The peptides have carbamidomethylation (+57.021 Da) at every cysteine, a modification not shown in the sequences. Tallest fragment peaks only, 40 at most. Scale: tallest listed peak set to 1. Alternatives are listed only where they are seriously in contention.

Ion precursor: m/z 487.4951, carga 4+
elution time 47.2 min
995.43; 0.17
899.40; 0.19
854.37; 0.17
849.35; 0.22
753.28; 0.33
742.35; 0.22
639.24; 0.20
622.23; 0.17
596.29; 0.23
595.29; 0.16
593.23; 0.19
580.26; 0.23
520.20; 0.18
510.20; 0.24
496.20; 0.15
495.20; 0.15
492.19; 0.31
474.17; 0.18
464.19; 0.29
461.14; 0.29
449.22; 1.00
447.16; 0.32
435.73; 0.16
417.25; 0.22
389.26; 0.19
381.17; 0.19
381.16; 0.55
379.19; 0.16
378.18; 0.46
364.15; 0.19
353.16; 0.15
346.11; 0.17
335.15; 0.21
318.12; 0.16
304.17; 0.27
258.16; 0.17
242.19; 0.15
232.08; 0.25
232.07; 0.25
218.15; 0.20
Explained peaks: 218.15 is y2+, 242.19 is b2+, 378.18 is y3+, 381.16 is int ENH, 389.26 is b3+, 449.22 is y4+, 495.20 is int NHEN, 510.20 is int EENH, 580.26 is y5+
Shortlist: {"IKFIEENHENIMACAK": "90%"}
Modified residues: only the fixed ones
Formula: C84H135N23O26S2
Theoretical neutral mass: 1945.9390 Da
Intensity explained: 33%
Cleavages seen: 6 of 15
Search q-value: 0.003
Order not shown by the fragments: I1-K2, I4-I11, A15-K16

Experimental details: The proteins were cleaved with trypsin.